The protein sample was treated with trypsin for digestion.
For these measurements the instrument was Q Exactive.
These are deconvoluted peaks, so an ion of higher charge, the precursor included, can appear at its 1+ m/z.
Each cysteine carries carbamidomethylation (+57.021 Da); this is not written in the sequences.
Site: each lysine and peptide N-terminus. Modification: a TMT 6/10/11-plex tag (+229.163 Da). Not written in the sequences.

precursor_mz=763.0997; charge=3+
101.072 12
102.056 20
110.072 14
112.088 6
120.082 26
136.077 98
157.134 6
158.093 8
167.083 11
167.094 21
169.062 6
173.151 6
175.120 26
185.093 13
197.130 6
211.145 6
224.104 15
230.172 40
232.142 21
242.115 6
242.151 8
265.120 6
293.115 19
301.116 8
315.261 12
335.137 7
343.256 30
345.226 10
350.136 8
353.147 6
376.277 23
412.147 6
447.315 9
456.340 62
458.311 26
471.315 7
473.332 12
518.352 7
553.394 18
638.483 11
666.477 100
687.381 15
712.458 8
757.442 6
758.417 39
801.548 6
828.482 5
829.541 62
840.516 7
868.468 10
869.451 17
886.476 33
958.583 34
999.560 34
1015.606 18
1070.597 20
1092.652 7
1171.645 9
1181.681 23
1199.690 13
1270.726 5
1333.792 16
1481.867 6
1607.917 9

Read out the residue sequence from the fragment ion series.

Precursor m/z 763.0997, charge 3+, neutral mass 2286.277 Da.

From a start of water plus a proton (19.018), the y ions read from the C-terminal end:
y1 175.120: +156.102 = R
y2 232.142: +57.022 = G
y3 345.226: +113.084 = L/I
y4 458.311: +113.085 = L/I
y6 687.381: +229.070 = possibly D + N
y7 758.417: +71.036 = A
y8 886.476: +128.059 = Q
y9 999.560: +113.084 = L/I
y10 1070.597: +71.037 = A
y11 1171.645: +101.048 = T
Step from the last y ion to MH+: 1115.64 = an open gap

Beginning at a proton (1.007), read the b ions from the N-terminus:
b1 343.256: +342.249 = L/I with the terminal +229.16
b2 456.340: +113.084 = L/I
b3 553.394: +97.054 = P
b4 666.477: +113.083 = L/I
b5 829.541: +163.064 = Y
b6 958.583: +129.042 = E
b7 1015.606: +57.023 = G

Given the precursor mass, the b ion at 1015.606 and the y ion at 1171.645 break bonds that are 101.04 apart: T

Together the steps give LLPLYEGTTALQA<229.070>LLGR, with each open stretch written as its mass. L stands for leucine or isoleucine, which have the same mass.

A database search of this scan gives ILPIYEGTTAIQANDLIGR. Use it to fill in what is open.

ND accounts for the 229.070 gap (calc. 229.070).
Peptide mass: 2286.279 Da (calculated).

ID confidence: 99%
Fragment assignments: 101.07 is imm. Q, 102.06 is imm. E, 112.09 is imm. R-NH3, 136.08 is imm. Y, 158.09 is y1-NH3, 175.12 is y1, 211.15 is internal LP, 230.17 is tag ion, 232.14 is y2, 242.15 is internal IQ, 265.12 is internal YE-CO, 293.12 is internal YE, 301.12 is internal AND, 315.26 is a1, 343.26 is b1, 345.23 is y3, 350.14 is internal YEG, 456.34 is b2, 458.31 is y4, 553.39 is b3, 638.48 is a4, 666.48 is b4, 687.38 is y6, 758.42 is y7, 801.55 is a5, 829.54 is b5, 868.47 is y8-H2O, 869.45 is y8-NH3, 886.48 is y8, 958.58 is b6, 999.56 is y9, 1015.61 is b7, 1070.60 is y10, 1171.65 is y11, 1199.69 is b9-H2O, 1270.73 is b10-H2O